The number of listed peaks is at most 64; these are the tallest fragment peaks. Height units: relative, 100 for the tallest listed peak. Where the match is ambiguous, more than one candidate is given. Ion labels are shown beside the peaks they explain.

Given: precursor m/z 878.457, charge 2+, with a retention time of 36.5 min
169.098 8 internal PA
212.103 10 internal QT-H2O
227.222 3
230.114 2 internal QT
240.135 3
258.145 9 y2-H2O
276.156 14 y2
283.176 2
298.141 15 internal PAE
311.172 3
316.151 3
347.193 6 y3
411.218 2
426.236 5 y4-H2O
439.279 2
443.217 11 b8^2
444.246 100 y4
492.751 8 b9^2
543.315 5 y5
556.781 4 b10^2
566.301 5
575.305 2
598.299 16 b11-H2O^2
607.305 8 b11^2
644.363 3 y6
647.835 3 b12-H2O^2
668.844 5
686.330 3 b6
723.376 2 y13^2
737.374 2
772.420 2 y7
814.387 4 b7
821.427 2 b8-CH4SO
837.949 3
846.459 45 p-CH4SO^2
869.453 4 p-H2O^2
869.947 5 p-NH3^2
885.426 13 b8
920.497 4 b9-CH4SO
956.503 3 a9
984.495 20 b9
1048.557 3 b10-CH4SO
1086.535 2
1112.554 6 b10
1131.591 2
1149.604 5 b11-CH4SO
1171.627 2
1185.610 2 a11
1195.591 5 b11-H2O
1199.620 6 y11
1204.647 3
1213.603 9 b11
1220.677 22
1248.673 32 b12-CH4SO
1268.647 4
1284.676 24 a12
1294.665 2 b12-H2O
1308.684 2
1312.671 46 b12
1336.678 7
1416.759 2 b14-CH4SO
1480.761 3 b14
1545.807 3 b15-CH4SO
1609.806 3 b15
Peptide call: RGPM[Oxidation]VEQAVQTVPAEK
Est. probability: 0.99
Modified residues: oxidation on M4
Molecular formula: C74H126N22O25S
Matched intensity: 86%
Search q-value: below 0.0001
Taxon: Danio rerio
Neutral mass: 1754.899 Da

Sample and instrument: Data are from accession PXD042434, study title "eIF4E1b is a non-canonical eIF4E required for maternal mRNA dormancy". The material is from Danio rerio. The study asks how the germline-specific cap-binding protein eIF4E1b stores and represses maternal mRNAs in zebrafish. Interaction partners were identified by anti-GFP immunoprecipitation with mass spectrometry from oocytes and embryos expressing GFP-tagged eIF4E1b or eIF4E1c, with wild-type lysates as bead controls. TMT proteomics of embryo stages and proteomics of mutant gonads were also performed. The proteins were cleaved with trypsin. Tandem mass spectra were obtained by HCD.